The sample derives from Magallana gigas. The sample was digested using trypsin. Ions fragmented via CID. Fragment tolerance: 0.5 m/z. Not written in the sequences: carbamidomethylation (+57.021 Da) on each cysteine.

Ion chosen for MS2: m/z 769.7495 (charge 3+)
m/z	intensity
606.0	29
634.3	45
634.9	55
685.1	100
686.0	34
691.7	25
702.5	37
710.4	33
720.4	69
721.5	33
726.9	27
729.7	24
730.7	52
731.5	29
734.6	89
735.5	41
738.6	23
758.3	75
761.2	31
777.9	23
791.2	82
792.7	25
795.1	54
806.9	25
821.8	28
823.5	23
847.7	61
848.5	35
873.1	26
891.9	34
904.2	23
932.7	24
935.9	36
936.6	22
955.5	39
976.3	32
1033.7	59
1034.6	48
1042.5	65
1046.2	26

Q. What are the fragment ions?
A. 606.0 = y10++ | 634.3 = y11++ +G | 685.1 = y12++ +T | 734.6 = y13++ +V | 791.2 = y14++ +L | 847.7 = y15++ +L | 904.2 = y16++ +L | 932.7 = y17++ +G | 976.3 = y18++ +S | 1033.7 = y19++ +D | 823.5 = b8-NH3 | 873.1 = b17-H2O++

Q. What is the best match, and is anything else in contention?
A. QLDSGLLLVTGPFHLNGCPLR (almost certain, 99%)

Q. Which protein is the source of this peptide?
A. Large ribosomal subunit protein eL6 (A0A8W8KGA0), residues 104 to 124 (not unique: other genes encoding it, 9).